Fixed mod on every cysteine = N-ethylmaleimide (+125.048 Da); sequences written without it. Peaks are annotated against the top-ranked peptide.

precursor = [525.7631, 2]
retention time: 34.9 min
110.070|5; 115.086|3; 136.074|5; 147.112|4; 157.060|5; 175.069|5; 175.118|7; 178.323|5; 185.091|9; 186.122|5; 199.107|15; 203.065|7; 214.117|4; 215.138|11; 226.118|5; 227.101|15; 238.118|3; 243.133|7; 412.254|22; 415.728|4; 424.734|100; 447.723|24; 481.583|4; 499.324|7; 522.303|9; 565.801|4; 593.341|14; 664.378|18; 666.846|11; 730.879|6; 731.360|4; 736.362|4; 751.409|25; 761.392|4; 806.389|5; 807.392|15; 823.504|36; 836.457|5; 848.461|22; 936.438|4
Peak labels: 175.118 is y1, 522.303 is y4, 593.341 is y5, 664.378 is y6, 751.409 is y7, 848.461 is y8, 424.734 is y8²⁺, 203.065 is b2, 415.728 is y8-H2O²⁺, 175.069 is a2, 185.091 is int(PS), 136.074 is immonium Y
Proposed sequence: SDPSAAYLAR
Conf.: 0.99
Elemental formula: C45H71N13O16
Monoisotopic mass: 1049.5142 Da
Precursor error: -2.4 ppm
Bonds covered: 6 of 9
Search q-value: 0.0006

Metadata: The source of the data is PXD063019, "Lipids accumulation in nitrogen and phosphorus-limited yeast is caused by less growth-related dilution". Species listed for the study: Yarrowia lipolytica and Rhodotorula toruloides. Experimental condition: strain: IFO0880; material: cells; method: label-free data-dependent acquisition, Orbitrap Fusion Lumos. Peptides were generated by digestion with trypsin. Frag. method: HCD.